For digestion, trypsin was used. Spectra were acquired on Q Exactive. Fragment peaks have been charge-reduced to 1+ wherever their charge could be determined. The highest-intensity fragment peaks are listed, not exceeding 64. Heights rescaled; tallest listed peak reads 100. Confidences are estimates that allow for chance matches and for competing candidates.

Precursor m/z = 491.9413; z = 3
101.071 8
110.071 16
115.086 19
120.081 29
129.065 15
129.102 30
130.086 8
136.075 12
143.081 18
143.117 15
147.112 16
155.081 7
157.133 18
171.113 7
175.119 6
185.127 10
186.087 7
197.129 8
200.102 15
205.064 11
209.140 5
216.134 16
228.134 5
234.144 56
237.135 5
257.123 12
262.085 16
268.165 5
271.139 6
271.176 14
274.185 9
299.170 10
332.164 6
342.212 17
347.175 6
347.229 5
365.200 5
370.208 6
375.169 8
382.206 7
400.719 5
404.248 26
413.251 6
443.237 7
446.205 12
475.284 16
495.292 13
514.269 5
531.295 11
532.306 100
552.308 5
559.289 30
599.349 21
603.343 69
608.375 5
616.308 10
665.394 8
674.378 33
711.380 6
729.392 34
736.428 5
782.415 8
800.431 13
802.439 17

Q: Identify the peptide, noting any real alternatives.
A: ALM[Oxidation]GGLLGAAAGAGISK - 99%

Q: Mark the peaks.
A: 101.071 is int GA-CO | 115.086 is int AA-CO | 129.065 is int GA | 129.102 is y1-H2O | 130.086 is y1-NH3 | 143.081 is int AA | 143.117 is int GL-CO | 147.112 is y1 | 157.133 is a2 | 171.113 is int GL | 185.127 is b2 | 186.087 is int GAG | 200.102 is int GAA | 205.064 is int M[Oxidation]G | 216.134 is y2-H2O | 228.134 is int GGL | 234.144 is y2 | 257.123 is int AGAG | 262.085 is int M[Oxidation]GG | 268.165 is b3-CH4SO | 271.139 is int GAAA | 299.170 is int GAGI | 332.164 is b3 | 347.229 is y3 | 375.169 is int LM[Oxidation]GG | 382.206 is b5-CH4SO | 404.248 is y4 | 446.205 is b5 | 475.284 is y5 | 495.292 is b6-CH4SO | 531.295 is a6 | 532.306 is y6 | 559.289 is b6 | 603.343 is y7 | 608.375 is b7-CH4SO | 665.394 is b8-CH4SO | 674.378 is y8 | 711.380 is b8-H2O | 729.392 is b8 | 736.428 is b9-CH4SO | 782.415 is b9-H2O | 800.431 is b9 | 802.439 is y10